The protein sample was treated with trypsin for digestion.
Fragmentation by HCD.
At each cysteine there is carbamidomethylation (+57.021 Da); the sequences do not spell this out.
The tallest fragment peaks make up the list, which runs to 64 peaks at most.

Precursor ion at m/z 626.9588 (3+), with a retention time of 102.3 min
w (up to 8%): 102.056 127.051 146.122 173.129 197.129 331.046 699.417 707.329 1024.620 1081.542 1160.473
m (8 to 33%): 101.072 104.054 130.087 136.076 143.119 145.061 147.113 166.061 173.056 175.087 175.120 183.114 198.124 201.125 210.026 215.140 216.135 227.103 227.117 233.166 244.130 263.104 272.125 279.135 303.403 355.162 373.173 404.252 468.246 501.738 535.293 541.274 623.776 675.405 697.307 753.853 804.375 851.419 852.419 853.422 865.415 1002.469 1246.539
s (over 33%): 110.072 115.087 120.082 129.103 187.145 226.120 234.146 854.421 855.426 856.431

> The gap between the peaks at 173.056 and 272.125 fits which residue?
Peak-to-peak difference 99.069; matches valine (V), residue mass 99.068.

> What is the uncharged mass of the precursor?
Multiplying (m/z − 1.00728) by 3 gives a neutral mass of 1877.855 Da.

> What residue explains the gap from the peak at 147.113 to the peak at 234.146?
Between the peaks lies a gap of 87.033, matching serine (S), for which the residue mass is 87.032.

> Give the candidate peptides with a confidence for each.
#1 N(deam)GVTLFDEHSNEMGISK (prob. 0.98)

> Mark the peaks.
102.056 -> E immonium, 104.054 -> M immonium, 110.072 -> H immonium, 120.082 -> F immonium, 129.103 -> y1-H2O, 130.087 -> y1-NH3, 145.061 -> a2, 147.113 -> y1, 173.056 -> b2, 216.135 -> y2-H2O, 234.146 -> y2, 244.130 -> a3, 272.125 -> b3, 355.162 -> b4-H2O, 373.173 -> b4, 404.252 -> y4, 468.246 -> b5-H2O, 501.738 -> y9++, 535.293 -> y5, 623.776 -> y11++, 697.307 -> y12++, 753.853 -> y13++, 804.375 -> y14++, 865.415 -> y8, 1002.469 -> y9, 1246.539 -> y11

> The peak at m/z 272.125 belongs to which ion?
You are looking at b3 at m/z 272.125, which corresponds to the first 3 residues (NGV), charge 1+.

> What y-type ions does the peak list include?
y1, y2, y4, y5, y8, y9, y11, y12, y13 and y14.